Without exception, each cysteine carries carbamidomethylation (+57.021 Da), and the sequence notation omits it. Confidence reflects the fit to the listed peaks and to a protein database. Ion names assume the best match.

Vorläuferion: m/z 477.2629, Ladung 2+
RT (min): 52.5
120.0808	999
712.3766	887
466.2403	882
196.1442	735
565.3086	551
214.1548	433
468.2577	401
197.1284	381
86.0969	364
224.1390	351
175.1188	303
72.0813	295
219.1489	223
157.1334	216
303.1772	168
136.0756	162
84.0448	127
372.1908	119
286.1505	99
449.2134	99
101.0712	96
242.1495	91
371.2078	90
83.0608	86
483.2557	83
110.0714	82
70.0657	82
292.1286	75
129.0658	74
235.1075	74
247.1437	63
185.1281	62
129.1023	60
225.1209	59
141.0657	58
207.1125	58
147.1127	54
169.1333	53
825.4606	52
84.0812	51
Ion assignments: [(175.1188, "y1 +R"), (303.1772, "y2 +Q"), (466.2403, "y3 +Y"), (565.3086, "y4 +V"), (712.3766, "y5 +F"), (825.4606, "y6 +L"), (242.1495, "b2 +QL"), (286.1505, "y2-NH3"), (449.2134, "y3-NH3"), (224.1390, "b2-H2O"), (225.1209, "b2-NH3"), (371.2078, "b3-H2O"), (372.1908, "b3-NH3"), (101.0712, "a1"), (214.1548, "a2"), (468.2577, "parent-H2O++"), (219.1489, "int. FV-CO"), (247.1437, "int. FV"), (292.1286, "int. YQ"), (72.0813, "Imm-V"), (84.0448, "Imm-Q-NH3"), (86.0969, "Imm-L/I"), (120.0808, "Imm-F"), (136.0756, "Imm-Y")]
First choice: QLFVYQR
Estimated probability: 0.99
Modifications: none; Formula: C45H68N12O11; Explained intensity: 76%; Protein match: Porphyromonas-type peptidyl-arginine deiminase superfamily (PBR_1895, D8DUY9); Location: 133-139; Order not shown by the fragments: none

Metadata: This sample is of Segatella baroniae B14 origin. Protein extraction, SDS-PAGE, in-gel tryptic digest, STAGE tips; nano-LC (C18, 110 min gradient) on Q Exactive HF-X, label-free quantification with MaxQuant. The sample: strain: B14; material: cells; medium: M2-B. Proteins were subjected to digestion with trypsin. Fragmentation used: HCD.